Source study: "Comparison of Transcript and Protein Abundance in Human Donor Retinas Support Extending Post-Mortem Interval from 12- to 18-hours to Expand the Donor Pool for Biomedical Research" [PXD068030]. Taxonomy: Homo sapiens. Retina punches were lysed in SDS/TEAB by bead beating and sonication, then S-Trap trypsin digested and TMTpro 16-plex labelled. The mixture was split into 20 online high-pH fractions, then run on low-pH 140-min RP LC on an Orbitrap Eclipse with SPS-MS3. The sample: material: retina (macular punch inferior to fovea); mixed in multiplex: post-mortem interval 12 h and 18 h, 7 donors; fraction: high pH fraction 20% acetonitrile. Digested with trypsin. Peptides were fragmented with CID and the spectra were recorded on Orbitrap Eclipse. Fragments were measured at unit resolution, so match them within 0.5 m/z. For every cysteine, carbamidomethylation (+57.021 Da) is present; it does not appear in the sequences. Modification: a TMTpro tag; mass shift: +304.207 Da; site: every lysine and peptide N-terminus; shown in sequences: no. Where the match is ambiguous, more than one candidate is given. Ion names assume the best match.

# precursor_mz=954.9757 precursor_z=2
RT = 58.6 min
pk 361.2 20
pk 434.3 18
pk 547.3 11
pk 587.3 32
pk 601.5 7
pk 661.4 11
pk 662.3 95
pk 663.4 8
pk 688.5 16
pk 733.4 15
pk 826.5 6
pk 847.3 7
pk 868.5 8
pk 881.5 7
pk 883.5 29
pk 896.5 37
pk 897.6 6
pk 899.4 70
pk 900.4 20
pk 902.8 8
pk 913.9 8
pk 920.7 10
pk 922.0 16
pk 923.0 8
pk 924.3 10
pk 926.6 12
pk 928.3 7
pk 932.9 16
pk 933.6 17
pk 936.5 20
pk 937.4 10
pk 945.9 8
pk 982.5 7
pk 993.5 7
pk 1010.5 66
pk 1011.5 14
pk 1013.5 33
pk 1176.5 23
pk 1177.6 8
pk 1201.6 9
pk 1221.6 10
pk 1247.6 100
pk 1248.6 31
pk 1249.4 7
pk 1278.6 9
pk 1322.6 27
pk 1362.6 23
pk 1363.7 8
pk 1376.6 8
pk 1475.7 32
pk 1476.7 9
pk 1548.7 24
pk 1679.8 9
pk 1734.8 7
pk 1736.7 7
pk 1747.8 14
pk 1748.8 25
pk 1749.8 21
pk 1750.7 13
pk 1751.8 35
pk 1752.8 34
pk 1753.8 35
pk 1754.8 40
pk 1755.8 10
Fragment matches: 361.2 [y2 +WR] | 587.3 [y4 +PE] | 688.5 [y5 +T] | 899.4 [y7 +PN] | 1013.5 [y8 +N] | 1176.5 [y9 +Y] | 1247.6 [y10 +A] | 1362.6 [y11 +D] | 1475.7 [y12 +L] | 434.3 [b1 +E] | 547.3 [b2 +L] | 662.3 [b3 +D] | 733.4 [b4 +A] | 896.5 [b5 +Y] | 1010.5 [b6 +N] | 1221.6 [b8 +PN] | 1322.6 [b9 +T] | 1548.7 [b11 +PE] | 1734.8 [b12 +W] | 881.5 [y7-H2O] | 993.5 [b6-NH3] | 868.5 [a5] | 982.5 [a6] | 945.9 [parent-H2O++] | 663.4 [b3 isotope] | 897.6 [b5 isotope] | 900.4 [y7 isotope] | 1011.5 [b6 isotope] | 1177.6 [y9 isotope] | 1248.6 [y10 isotope] | 1363.7 [y11 isotope] | 1476.7 [y12 isotope]
Peptide candidates:
* ELDAYNPNTPEWR (very strong, 99%)
Elemental formula: C79[13C]7H126N20[15N]2O27 | Mass error: +1.6 ppm | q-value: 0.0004 | Protein: VPS10 domain-containing receptor SorCS2 (SORCS2, Q96PQ0) | Residues: 969-981 | Protein's organism: Homo sapiens | Measured neutral mass: 1907.937 Da | Residues the ladder does not order: P7-N8, P10-E11